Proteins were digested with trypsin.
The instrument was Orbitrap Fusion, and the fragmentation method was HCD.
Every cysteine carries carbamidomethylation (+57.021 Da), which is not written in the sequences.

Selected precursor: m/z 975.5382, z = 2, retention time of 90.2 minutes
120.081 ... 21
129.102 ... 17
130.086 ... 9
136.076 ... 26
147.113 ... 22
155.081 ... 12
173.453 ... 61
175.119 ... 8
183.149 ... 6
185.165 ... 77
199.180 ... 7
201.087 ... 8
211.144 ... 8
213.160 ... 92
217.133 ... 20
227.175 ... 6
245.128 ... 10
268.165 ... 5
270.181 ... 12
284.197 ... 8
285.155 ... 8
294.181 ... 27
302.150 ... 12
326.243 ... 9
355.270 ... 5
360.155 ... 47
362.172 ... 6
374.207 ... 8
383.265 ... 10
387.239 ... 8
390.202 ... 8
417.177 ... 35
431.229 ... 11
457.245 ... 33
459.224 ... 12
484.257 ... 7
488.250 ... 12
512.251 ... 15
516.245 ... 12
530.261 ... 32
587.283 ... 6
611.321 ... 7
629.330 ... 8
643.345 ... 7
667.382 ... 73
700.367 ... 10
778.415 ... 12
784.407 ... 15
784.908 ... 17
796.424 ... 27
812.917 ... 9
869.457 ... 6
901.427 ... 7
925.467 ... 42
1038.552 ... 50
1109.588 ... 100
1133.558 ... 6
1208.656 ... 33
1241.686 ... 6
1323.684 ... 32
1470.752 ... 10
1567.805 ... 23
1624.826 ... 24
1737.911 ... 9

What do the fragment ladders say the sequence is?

Given a precursor m/z of 975.5382 and a charge of 2+, the neutral mass equals 1949.062 Da.

The y-ion series, read from the C-terminus, with a start of 19.018 (water plus a proton):
y1 147.113: +128.095 = K
y2 294.181: +147.068 = F
y3 457.245: +163.064 = Y
y5 667.382: +210.137 = a mass that would fit L/I + P
y6 796.424: +129.042 = E
y7 925.467: +129.043 = E
y8 1038.552: +113.085 = L/I
y9 1109.588: +71.036 = A
y10 1208.656: +99.068 = V
y11 1323.684: +115.028 = D
y12 1470.752: +147.068 = F
y13 1567.805: +97.053 = P
y14 1624.826: +57.021 = G
y15 1737.911: +113.085 = L/I
What remains between the final y ion and the whole peptide (MH+)? 212.16 = a mass that would fit L/I + V

b ladder from the N-terminus, baseline proton = 1.007:
b2 213.160: +212.153 = a mass that would fit L/I + V
b3 326.243: +113.083 = L/I
b4 383.265: +57.022 = G

Putting the steps together: [212.153]LGPFDVALEE[210.137]YFK. This is not a full sequence. Leu and Ile weigh the same, so both are written L.

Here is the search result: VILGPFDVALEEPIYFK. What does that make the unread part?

VI weighs 212.152, for the gap of 212.153.
PI weighs 210.137, for the gap of 210.137.
The whole peptide comes to 1949.055 Da, against 1949.062 measured.

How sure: 99%
Peak labels:
  120.081 Imm-F
  129.102 y1-H2O
  130.086 y1-NH3
  136.076 Imm-Y
  147.113 y1
  155.081 internal GP
  183.149 internal PI-CO
  185.165 a2
  199.180 internal IL-CO
  211.144 internal PI
  213.160 b2
  217.133 internal PF-CO
  227.175 internal IL
  245.128 internal PF
  268.165 internal LGP
  284.197 internal ILG
  294.181 y2
  302.150 internal GPF
  326.243 b3
  355.270 a4
  360.155 internal PFD
  362.172 internal FDV
  374.207 internal PIY
  383.265 b4
  417.177 internal GPFD
  457.245 y3
  459.224 internal PFDV
  530.261 internal PFDVA
  643.345 internal PFDVAL
  667.382 y5
  778.415 y6-H2O
  784.407 y13^2
  784.908 y13^2 isotope
  796.424 y6
  812.917 y14^2
  869.457 y15^2
  925.467 y7
  1038.552 y8
  1109.588 y9
  1208.656 y10
  1323.684 y11
  1470.752 y12
  1567.805 y13
  1624.826 y14
  1737.911 y15